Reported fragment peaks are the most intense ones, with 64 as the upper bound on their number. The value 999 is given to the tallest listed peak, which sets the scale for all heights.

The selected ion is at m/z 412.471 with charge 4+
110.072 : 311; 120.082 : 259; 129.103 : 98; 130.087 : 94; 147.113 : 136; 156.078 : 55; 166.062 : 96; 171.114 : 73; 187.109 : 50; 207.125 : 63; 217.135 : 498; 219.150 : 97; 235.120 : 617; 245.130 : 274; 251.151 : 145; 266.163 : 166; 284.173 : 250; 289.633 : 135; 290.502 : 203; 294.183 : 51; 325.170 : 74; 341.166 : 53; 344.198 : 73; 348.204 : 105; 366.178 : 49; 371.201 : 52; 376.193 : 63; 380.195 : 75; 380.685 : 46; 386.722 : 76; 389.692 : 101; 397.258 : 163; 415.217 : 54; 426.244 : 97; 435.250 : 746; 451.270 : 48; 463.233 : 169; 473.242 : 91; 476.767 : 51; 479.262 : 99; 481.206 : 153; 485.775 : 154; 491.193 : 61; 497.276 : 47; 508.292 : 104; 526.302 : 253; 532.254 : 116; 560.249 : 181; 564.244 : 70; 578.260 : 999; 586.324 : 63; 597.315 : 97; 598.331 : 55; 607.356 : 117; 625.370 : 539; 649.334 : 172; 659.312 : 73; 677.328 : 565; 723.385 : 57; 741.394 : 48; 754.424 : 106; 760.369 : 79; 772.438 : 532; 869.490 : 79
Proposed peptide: PHLDDVTPFVELHK (prob. 99%)
Mods: none
Elemental formula: C76H115N19O22
Monoisotopic mass: 1645.8464 Da
Share of listed intensity explained: 88%
Bond coverage: 12 of 13
From protein: Isopentenyl-diphosphate delta-isomerase 2 (IDI2, Q9BXS1)
Residues: 210-223
Organism: Homo sapiens
Observed mass: 1645.855 Da
Order not shown by the fragments: P1-H2
Matched peaks: 578.260 b5; 435.250 y7++; 235.120 b2; 677.328 b6; 625.370 y5; 772.438 y6; 217.135 int. PF-CO; 110.072 imm. H; 245.130 int. PF; 120.082 imm. F; 526.302 y4; 284.173 y2; 290.502 y7+++; 560.249 b5-H2O; 649.334 a6; 463.233 b4; 266.163 y2-H2O; 397.258 y3; 485.775 y8++; 481.206 int. HLDD; 251.151 int. HL; 147.113 y1; 289.633 b5++; 607.356 y5-H2O; 754.424 y6-H2O; 348.204 b3; 508.292 y4-H2O; 389.692 b7++; 479.262 int. VELH; 129.103 y1-H2O; 426.244 y7-H2O++; 130.087 y1-NH3; 473.242 int. PFVE; 869.490 y7; 760.369 b7-H2O; 386.722 y6++; 380.195 int. ELH; 344.198 int. PFV; 659.312 b6-H2O; 586.324 int. PFVEL; 207.125 a2; 723.385 int. PFVELH; 476.767 y8-H2O++; 366.178 int. HLD; 380.685 b7-H2O++

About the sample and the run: Taxonomy: Homo sapiens. The technique used to fragment the peptides was HCD.